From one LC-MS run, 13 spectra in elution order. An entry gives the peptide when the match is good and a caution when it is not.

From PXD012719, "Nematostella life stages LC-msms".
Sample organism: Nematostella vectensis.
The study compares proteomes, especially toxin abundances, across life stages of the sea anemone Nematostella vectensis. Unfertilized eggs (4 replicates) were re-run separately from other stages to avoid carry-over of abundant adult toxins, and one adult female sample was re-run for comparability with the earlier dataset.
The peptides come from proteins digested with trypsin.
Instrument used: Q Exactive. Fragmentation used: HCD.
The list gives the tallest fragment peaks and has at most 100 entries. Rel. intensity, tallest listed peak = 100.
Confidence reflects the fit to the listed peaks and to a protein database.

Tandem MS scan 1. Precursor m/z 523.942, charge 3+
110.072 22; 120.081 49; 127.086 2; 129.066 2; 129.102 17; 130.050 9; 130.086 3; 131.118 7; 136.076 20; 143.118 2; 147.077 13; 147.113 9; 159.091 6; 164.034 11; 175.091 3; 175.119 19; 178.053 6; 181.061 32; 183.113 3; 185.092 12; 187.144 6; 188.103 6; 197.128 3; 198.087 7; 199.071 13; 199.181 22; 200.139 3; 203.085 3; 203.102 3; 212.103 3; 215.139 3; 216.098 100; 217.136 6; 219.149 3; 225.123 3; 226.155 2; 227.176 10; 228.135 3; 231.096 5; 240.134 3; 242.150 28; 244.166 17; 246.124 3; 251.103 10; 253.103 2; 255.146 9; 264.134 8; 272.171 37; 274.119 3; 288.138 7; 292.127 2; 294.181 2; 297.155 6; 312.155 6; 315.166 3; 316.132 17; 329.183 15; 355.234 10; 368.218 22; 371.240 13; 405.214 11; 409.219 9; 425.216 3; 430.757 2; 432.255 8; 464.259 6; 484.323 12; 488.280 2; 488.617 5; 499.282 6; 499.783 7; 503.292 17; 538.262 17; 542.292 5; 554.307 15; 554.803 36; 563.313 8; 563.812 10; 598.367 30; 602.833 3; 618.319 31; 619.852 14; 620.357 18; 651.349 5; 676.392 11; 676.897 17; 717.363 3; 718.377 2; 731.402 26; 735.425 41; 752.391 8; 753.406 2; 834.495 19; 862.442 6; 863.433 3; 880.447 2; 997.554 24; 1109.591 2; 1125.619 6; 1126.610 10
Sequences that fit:
  QVSQVFQTIEFSR as its M+1 isotope [99%]
Protein: Eukaryotic translation initiation factor 3 subunit A (v1g190699, A7SK48)
Stretches of unproven order: Q1-V2, Q4-V5, F11-S12
Fragment matches:
175.119 → y1 +R
409.219 → y3 +FS
538.262 → y4 +E
651.349 → y5 +I
752.391 → y6 +T
880.447 → y7 +Q
228.135 → b2 +QV
315.166 → b3 +S
542.292 → b5 +QV
862.442 → y7-H2O
863.433 → y7-NH3
554.803 → y9-H2O²⁺
297.155 → b3-H2O
425.216 → b4-H2O
200.139 → a2
120.081 → F immonium

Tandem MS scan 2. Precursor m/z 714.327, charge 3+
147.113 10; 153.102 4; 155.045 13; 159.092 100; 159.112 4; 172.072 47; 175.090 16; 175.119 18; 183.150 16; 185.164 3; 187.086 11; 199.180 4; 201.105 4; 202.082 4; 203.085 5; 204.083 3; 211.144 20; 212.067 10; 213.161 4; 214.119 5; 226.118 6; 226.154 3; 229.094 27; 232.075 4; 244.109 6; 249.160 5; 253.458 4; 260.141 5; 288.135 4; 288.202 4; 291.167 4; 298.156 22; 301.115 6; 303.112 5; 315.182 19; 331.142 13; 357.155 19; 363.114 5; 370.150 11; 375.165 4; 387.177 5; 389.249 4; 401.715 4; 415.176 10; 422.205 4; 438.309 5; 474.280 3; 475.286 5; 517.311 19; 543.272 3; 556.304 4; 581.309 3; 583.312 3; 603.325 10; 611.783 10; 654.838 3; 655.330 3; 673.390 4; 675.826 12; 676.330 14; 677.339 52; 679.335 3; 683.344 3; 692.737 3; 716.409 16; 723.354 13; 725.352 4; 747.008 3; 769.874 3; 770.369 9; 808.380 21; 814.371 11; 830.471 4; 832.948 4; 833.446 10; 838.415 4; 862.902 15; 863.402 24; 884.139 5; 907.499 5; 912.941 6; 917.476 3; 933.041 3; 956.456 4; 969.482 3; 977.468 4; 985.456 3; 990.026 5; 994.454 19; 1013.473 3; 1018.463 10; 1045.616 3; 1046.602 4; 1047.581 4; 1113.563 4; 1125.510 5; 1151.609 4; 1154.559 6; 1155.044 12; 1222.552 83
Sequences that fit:
  NGGWSTWKPMWMC(cam)GATLR as its M+2 isotope [99%]
Protein: Glyoxylate reductase/hydroxypyruvate reductase (NEMVEDRAFT_v1g159915, A7RL06)
Stretches of unproven order: N1-G2, S5-W7, G14-A15
Fragment matches:
175.119 → y1 +R
288.202 → y2 +L
389.249 → y3 +T
517.311 → y5 +GA
677.339 → y6 +C(cam)
808.380 → y7 +M
994.454 → y8 +W
1125.510 → y9 +M
1222.552 → y10 +P
611.783 → y10²⁺
675.826 → y11²⁺ +K
862.902 → y14²⁺ +STW
172.072 → b2 +NG
229.094 → b3 +G
415.176 → b4 +W
155.045 → b2-NH3
212.067 → b3-NH3
387.177 → a4
226.154 → internal-KP
244.109 → internal-GW
260.141 → internal-TW-CO
288.135 → internal-TW
315.182 → internal-WK
331.142 → internal-GWS
357.155 → internal-WST-H2O
375.165 → internal-WST
543.272 → internal-WKPM
159.092 → W immonium
676.330 → y11²⁺+i
863.402 → y14²⁺+i

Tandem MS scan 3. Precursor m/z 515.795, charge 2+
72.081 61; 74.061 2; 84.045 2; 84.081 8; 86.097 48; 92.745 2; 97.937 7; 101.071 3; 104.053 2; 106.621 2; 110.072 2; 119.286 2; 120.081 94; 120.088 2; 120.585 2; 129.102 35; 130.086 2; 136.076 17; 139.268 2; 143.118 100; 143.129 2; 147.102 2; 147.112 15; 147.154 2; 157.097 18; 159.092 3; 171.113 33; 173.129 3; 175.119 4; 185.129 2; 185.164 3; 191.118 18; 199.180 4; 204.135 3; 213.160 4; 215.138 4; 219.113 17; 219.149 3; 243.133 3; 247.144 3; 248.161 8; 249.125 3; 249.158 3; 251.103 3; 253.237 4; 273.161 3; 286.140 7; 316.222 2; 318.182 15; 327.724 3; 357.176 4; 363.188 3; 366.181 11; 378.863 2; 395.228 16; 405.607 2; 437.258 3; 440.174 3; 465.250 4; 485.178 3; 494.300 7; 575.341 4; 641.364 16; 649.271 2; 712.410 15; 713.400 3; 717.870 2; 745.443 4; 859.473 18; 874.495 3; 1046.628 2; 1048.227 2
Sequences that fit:
  AVFAFVFTK as its M+1 isotope [99%]
Protein: Methyltransferase domain-containing protein (NEMVEDRAFT_v1g238725, A7RJC9)
Stretches of unproven order: A1-V2
Fragment matches:
147.112 → y1 +K
248.161 → y2 +T
395.228 → y3 +F
494.300 → y4 +V
641.364 → y5 +F
712.410 → y6 +A
859.473 → y7 +F
171.113 → b2 +AV
318.182 → b3 +F
129.102 → y1-H2O
130.086 → y1-NH3
143.118 → a2
191.118 → internal-FA-CO
219.113 → internal-FA
219.149 → internal-VF-CO
247.144 → internal-VF
249.125 → internal-FT
366.181 → internal-FAF
465.250 → internal-VFAF
72.081 → V immonium
74.061 → T immonium
84.081 → K-NH3 immonium
120.081 → F immonium

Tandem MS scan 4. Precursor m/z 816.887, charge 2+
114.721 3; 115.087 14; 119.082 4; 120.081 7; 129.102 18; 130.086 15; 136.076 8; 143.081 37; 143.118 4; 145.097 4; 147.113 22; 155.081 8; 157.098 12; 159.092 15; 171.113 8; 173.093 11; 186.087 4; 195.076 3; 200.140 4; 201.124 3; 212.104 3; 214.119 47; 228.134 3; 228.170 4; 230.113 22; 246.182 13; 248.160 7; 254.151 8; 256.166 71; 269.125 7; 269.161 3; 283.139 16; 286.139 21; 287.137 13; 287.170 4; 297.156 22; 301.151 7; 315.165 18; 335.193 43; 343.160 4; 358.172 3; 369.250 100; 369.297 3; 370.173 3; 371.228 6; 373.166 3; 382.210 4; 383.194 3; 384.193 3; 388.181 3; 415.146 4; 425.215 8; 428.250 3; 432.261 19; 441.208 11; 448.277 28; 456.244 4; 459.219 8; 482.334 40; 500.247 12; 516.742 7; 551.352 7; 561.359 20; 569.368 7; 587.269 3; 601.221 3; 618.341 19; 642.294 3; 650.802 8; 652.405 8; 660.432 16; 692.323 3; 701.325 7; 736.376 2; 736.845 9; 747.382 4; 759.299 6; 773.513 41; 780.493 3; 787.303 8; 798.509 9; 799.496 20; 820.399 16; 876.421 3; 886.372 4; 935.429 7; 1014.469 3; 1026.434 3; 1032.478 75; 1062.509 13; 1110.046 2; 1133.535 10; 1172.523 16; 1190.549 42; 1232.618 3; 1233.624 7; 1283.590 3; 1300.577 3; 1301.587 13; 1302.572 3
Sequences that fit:
  (carb)-VATQGTPDSDWWVK [90%]
Protein: Uncharacterized protein (NEMVEDRAFT_v1g247592, A7SV43)
Stretches of unproven order: S9-D10
Fragment matches:
147.113 → y1 +K
246.182 → y2 +V
432.261 → y3 +W
618.341 → y4 +W
820.399 → y6 +SD
935.429 → y7 +D
1032.478 → y8 +P
516.742 → y8²⁺
1133.535 → y9 +T
1190.549 → y10 +G
143.081 → b1 +(carb)-V
214.119 → b2 +A
315.165 → b3 +T
500.247 → b5 +QG
129.102 → y1-H2O
130.086 → y1-NH3
228.170 → y2-H2O
1014.469 → y8-H2O
587.269 → y10-NH3²⁺
1301.587 → y11-NH3
650.802 → y11-H2O²⁺
701.325 → y12-H2O²⁺
736.845 → y13-H2O²⁺
297.156 → b3-H2O
425.215 → b4-H2O
115.087 → a1
287.170 → a3
269.125 → internal-TQG-H2O
283.139 → internal-ATQ-H2O
287.137 → internal-TQG
301.151 → internal-ATQ
358.172 → internal-ATQG
388.181 → internal-TQGT
415.146 → internal-PDSD
787.303 → internal-PDSDWW
159.092 → W immonium

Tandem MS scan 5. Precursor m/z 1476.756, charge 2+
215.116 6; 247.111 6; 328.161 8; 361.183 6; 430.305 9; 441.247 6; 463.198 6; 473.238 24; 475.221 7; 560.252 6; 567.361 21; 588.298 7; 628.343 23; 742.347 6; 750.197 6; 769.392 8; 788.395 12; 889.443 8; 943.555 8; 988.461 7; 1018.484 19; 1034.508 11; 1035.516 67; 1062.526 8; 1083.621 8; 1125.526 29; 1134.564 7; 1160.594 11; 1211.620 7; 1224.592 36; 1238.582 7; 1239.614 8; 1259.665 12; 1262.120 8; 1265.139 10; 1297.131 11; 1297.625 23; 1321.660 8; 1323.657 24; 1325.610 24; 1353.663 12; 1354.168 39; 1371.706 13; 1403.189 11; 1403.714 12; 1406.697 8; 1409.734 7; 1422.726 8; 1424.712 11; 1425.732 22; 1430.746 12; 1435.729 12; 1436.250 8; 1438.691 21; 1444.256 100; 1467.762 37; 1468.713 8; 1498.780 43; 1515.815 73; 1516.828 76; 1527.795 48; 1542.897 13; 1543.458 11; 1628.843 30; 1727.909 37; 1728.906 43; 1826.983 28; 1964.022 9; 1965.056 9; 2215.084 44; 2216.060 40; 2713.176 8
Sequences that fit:
  M(ox)VEVLAEEAHVVTPMSEFAGQIHAIVK as its M+1 isotope [99%]
Protein: Vitellogenin (NEMVEDRAFT_v1g205229, A7S177)
Stretches of unproven order: M1-V2, E3-V4, A6-E7, E8-A9, M15-E17, F18-I22
Fragment matches:
430.305 → y4
567.361 → y5 +H
1083.621 → y10
1430.746 → y13 +MSE
1527.795 → y14 +P
1628.843 → y15 +T
1727.909 → y16 +V
1826.983 → y17 +V
1964.022 → y18 +H
247.111 → b2 +M(ox)V
475.221 → b4 +EV
588.298 → b5 +L
788.395 → b7 +AE
988.461 → b9 +EA
1125.526 → b10 +H
1224.592 → b11 +V
1323.657 → b12 +V
1424.712 → b13 +T
1297.131 → b24²⁺
1353.663 → b25²⁺ +I
1403.189 → b26²⁺ +V
1160.594 → b11-CH4SO
1259.665 → b12-CH4SO
1406.697 → b13-H2O
1444.256 → p-CH4SO²⁺
1297.625 → b24²⁺+i
1354.168 → b25²⁺+i
1728.906 → y16+i

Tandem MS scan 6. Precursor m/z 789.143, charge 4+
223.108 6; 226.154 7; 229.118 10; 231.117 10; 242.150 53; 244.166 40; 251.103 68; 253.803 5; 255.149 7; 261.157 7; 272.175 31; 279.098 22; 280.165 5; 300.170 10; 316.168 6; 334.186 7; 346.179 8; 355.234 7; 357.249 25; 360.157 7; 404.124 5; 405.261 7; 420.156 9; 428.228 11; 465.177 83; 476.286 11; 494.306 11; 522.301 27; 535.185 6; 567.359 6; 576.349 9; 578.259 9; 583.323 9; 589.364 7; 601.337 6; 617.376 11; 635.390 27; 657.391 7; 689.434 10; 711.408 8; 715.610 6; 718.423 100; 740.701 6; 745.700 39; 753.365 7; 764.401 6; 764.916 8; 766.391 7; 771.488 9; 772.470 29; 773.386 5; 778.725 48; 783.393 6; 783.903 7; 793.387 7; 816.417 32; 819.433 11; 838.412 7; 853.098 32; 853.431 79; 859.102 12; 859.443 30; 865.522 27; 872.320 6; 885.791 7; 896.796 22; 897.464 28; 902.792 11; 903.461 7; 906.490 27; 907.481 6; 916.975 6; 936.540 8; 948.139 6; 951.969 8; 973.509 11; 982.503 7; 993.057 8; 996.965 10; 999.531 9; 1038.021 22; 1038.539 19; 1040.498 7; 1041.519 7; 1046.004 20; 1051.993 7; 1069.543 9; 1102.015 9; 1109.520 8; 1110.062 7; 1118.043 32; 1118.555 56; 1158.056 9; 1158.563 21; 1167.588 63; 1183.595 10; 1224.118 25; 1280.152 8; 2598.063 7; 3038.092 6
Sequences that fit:
  DYWLQIVC(cam)ENLHQYYKDQVGKDLPK as its M+1 isotope [98%]
Protein: phosphoenolpyruvate carboxykinase (GTP) (NEMVEDRAFT_v1g103590, A7S418)
Stretches of unproven order: D1-Y2, N10-V19, G20-D22, P24-K25
Fragment matches:
244.166 → y2 +PK
357.249 → y3 +L
657.391 → y6 +GKD
973.509 → y16²⁺
1038.021 → y17²⁺ +E
1118.043 → y18²⁺ +C(cam)
745.700 → y18³⁺
1167.588 → y19²⁺ +V
778.725 → y19³⁺
1224.118 → y20²⁺ +I
816.417 → y20³⁺
859.102 → y21³⁺ +Q
896.796 → y22³⁺ +L
279.098 → b2 +DY
465.177 → b3 +W
578.259 → b4 +L
226.154 → y2-H2O
907.481 → y15-H2O²⁺
1158.563 → y19-H2O²⁺
251.103 → a2
355.234 → internal-LQI
404.124 → internal-C(cam)EN
428.228 → internal-WLQ
859.443 → y21³⁺+i

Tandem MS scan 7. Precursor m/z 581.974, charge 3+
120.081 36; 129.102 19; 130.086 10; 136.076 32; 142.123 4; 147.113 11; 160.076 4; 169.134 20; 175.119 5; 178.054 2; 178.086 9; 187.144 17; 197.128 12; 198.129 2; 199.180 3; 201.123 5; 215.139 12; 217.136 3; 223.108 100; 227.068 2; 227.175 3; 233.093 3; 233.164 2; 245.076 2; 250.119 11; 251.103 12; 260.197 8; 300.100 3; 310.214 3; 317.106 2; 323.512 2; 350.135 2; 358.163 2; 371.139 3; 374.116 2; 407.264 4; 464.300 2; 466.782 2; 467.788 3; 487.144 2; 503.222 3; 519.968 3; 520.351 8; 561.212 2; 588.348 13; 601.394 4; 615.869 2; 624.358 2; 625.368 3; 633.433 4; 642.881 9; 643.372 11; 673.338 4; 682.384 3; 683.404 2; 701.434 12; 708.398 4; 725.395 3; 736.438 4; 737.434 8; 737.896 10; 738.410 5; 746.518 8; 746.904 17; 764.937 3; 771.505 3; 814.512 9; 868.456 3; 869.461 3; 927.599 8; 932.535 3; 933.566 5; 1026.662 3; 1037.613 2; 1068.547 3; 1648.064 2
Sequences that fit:
  SYEDEMNKILLFLK as its M+1 isotope [99%]
Protein: W2 domain-containing protein (NEMVEDRAFT_v1g241916, A7S047)
Stretches of unproven order: S1-Y2, D4-K8
Fragment matches:
147.113 → y1 +K
260.197 → y2 +L
407.264 → y3 +F
520.351 → y4 +L
633.433 → y5 +L
746.518 → y6 +I
682.384 → y11²⁺
746.904 → y12²⁺ +E
251.103 → b2 +SY
129.102 → y1-H2O
130.086 → y1-NH3
615.869 → y10-H2O²⁺
737.896 → y12-H2O²⁺
233.093 → b2-H2O
223.108 → a2
199.180 → internal-IL-CO
227.068 → internal-ED-H2O
227.175 → internal-IL
245.076 → internal-ED
120.081 → F immonium
136.076 → Y immonium

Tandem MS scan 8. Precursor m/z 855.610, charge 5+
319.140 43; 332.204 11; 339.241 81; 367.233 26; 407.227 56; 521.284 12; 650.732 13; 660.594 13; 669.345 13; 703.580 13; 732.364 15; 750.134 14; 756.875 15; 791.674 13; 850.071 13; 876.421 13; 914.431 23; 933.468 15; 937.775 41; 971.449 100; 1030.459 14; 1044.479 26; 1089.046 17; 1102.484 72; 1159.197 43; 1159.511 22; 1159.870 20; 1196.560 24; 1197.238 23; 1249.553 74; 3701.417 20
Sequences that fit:
  GPLVN(deam)GFLC(cam)LATEAHDDDGLPHTLEHLVFMGSEQYPYK as its M+2 isotope [30%]
  GPLVNGFLC(cam)LATEAHDDDGLPHTLEHLVFMGSEQYPYK as its M+3 isotope [30%]
Fragment matches, assuming the first:
407.227 → y3 +PYK
914.431 → y7
971.449 → y8 +G
1102.484 → y9 +M
1249.553 → y10 +F
367.233 → b4
937.775 → b26³⁺
339.241 → a4

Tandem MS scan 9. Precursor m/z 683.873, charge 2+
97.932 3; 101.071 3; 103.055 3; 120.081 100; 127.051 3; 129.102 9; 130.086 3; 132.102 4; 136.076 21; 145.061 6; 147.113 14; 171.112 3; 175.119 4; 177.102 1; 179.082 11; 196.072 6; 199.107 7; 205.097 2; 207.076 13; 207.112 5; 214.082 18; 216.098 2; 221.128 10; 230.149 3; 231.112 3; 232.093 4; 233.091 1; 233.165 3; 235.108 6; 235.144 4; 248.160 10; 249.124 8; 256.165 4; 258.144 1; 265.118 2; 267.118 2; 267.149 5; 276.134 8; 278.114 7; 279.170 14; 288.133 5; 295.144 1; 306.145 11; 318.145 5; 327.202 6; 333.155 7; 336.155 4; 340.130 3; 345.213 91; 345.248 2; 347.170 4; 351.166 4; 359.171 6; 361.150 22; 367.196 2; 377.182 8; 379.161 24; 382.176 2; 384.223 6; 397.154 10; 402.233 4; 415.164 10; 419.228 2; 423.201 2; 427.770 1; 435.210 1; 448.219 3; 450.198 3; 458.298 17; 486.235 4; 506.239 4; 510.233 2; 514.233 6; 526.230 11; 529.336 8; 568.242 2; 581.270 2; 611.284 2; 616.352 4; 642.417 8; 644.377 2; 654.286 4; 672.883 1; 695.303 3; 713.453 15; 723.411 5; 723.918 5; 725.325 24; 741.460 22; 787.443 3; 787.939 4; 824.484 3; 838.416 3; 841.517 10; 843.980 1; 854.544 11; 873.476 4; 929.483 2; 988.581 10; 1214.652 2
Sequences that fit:
  (carb)-TSFFQALAIPTK [90%]
Protein: 60S acidic ribosomal protein P0 (NEMVEDRAFT_v1g237425, A7SQ36)
Stretches of unproven order: none
Fragment matches:
147.113 → y1 +K
248.160 → y2 +T
345.213 → y3 +P
458.298 → y4 +I
529.336 → y5 +A
642.417 → y6 +L
713.453 → y7 +A
841.517 → y8 +Q
988.581 → y9 +F
145.061 → b1 +(carb)-T
232.093 → b2 +S
379.161 → b3 +F
526.230 → b4 +F
654.286 → b5 +Q
725.325 → b6 +A
838.416 → b7 +L
129.102 → y1-H2O
130.086 → y1-NH3
230.149 → y2-H2O
327.202 → y3-H2O
824.484 → y8-NH3
214.082 → b2-H2O
361.150 → b3-H2O
351.166 → a3
171.112 → internal-PT-CO
199.107 → internal-PT
207.112 → internal-SF-CO
235.108 → internal-SF
256.165 → internal-ALA
267.149 → internal-FF-CO
276.134 → internal-FQ
295.144 → internal-FF
347.170 → internal-FQA
382.176 → internal-SFF
384.223 → internal-QALA
423.201 → internal-FFQ
510.233 → internal-SFFQ
101.071 → Q immonium
120.081 → F immonium

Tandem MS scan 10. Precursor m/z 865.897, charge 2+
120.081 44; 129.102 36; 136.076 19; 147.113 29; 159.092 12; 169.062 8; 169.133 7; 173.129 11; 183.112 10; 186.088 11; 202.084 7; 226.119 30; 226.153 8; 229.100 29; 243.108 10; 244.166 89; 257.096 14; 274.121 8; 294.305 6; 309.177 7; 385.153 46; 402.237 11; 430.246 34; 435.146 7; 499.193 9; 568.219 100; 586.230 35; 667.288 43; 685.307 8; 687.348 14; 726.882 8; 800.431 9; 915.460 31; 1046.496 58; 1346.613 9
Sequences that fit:
  C(pyrocam)LQNSVMDIDAAWPK [75%]
Fragment matches:
147.113 → y1 +K
244.166 → y2 +P
430.246 → y3 +W
687.348 → y6 +DAA
800.431 → y7 +I
915.460 → y8 +D
1046.496 → y9 +M
257.096 → b2 +C(pyrocam)L
385.153 → b3 +Q
499.193 → b4 +N
586.230 → b5 +S
129.102 → y1-H2O
226.153 → y2-H2O
568.219 → b5-H2O
667.288 → b6-H2O
229.100 → a2
202.084 → internal-NS
243.108 → internal-QN
159.092 → W immonium

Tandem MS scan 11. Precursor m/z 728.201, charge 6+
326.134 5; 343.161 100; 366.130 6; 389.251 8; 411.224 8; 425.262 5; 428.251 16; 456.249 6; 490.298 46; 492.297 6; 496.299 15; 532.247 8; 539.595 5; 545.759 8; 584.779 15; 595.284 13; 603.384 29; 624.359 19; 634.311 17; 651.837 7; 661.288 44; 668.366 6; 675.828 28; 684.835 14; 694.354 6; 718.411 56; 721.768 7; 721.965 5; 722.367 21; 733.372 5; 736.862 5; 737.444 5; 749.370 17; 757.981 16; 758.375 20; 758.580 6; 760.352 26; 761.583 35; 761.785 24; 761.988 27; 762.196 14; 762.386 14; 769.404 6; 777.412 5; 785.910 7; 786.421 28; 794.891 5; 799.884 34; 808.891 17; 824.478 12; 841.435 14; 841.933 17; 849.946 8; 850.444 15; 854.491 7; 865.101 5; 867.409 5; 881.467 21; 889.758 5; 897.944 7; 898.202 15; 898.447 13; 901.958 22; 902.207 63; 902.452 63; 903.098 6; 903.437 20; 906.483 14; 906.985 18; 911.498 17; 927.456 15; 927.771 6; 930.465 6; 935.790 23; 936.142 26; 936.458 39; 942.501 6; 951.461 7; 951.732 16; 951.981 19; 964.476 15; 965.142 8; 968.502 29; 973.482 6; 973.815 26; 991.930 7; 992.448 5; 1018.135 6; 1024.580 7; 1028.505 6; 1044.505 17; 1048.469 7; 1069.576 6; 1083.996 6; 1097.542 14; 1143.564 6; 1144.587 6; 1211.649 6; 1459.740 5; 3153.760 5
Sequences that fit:
  VAAHIGSEHHEVTFTPEEGIQALHDVIYALESYDITTIR as its M+2 isotope [90%]
Protein: Asparagine synthetase [glutamine-hydrolyzing] (NEMVEDRAFT_v1g163815, A7RXD3)
Stretches of unproven order: V1-I5, G6-H9, H10-E11, P16-V26, Y28-L30, T37-R39
Fragment matches:
389.251 → y3 +TIR
490.298 → y4 +T
603.384 → y5 +I
718.411 → y6 +D
881.467 → y7 +Y
968.502 → y8 +S
1097.542 → y9 +E
492.297 → b5
902.452 → b9
584.779 → b11²⁺ +HE
634.311 → b12²⁺ +V
684.835 → b13²⁺ +T
758.375 → b14²⁺ +F
808.891 → b15²⁺ +T
539.595 → b15³⁺
935.790 → b26³⁺
1459.740 → b27²⁺ +I
973.482 → b27³⁺
951.461 → y8-NH3
675.828 → b13-H2O²⁺
749.370 → b14-H2O²⁺
799.884 → b15-H2O²⁺
366.130 → internal-SYD
973.815 → b27³⁺+i

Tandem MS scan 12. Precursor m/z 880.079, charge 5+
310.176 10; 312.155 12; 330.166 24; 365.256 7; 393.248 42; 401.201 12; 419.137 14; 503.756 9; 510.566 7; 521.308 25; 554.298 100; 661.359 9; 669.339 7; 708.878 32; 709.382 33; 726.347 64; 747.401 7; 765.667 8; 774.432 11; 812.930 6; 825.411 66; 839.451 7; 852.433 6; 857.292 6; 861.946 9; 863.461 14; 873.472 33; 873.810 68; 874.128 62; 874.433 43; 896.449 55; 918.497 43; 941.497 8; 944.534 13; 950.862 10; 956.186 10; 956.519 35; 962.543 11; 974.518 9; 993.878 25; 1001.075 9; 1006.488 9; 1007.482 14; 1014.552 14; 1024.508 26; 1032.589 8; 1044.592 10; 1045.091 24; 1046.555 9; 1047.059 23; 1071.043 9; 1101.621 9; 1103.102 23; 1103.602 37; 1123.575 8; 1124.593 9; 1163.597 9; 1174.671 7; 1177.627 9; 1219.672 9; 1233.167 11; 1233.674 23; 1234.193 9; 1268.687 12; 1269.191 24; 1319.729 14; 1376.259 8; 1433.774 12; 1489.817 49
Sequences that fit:
  IDTLAFLGSILSQHSPQVFHPHVQVLLPPVVQAVGDPFYK as its M+2 isotope [70%]
  IDTLAFLGSILSQHSPQVFHPHVQ(deam)VLLPPVVQAVGDPFYK as its M+1 isotope [5%]
  IDTLAFLGSILSQ(deam)HSPQVFHPHVQVLLPPVVQAVGDPFYK as its M+1 isotope [5%]
  IDTLAFLGSILSQHSPQ(deam)VFHPHVQVLLPPVVQAVGDPFYK as its M+1 isotope [5%]
Protein: Cullin-associated NEDD8-dissociated protein 1 (NEMVEDRAFT_v1g128552, A7SR99)
Fragment matches, assuming the first:
310.176 → y2 +YK
554.298 → y4 +PF
726.347 → y6 +GD
825.411 → y7 +V
896.449 → y8 +A
1024.508 → y9 +Q
1123.575 → y10 +V
708.878 → y13²⁺ +PPV
330.166 → b3 +IDT
661.359 → b6 +LAF
774.432 → b7 +L
918.497 → b9 +GS
1489.817 → b27²⁺
1006.488 → y9-H2O
1007.482 → y9-NH3
503.756 → y9-H2O²⁺
1044.592 → y19-H2O²⁺
312.155 → b3-H2O
393.248 → internal-PPVV
401.201 → internal-DTLA
521.308 → internal-PPVVQ
709.382 → y13²⁺+i
1045.091 → y19-H2O²⁺+i

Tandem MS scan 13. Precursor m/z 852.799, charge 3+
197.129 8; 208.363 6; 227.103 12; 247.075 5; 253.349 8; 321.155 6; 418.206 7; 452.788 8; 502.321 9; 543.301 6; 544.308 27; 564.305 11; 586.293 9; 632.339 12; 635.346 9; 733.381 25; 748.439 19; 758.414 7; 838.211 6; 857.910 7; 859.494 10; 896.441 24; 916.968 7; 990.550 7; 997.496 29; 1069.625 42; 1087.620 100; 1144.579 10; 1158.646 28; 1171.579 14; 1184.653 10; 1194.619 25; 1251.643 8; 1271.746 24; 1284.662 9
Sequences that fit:
  LGQMLSIQDNALIAPELLAIFER as its M+1 isotope [90%]
Protein: ABC1 atypical kinase-like domain-containing protein (NEMVEDRAFT_v1g110027, A7S9I4)
Stretches of unproven order: L1-L5, S6-A11, E16-L17, I20-R23
Fragment matches:
564.305 → y4
635.346 → y5 +A
748.439 → y6 +L
990.550 → y8 +EL
1087.620 → y9 +P
544.308 → y9²⁺
1158.646 → y10 +A
1271.746 → y11 +I
543.301 → b5
1171.579 → b11
1284.662 → b12 +L
1069.625 → y9-H2O
1184.653 → y21-NH3²⁺
227.103 → internal-PE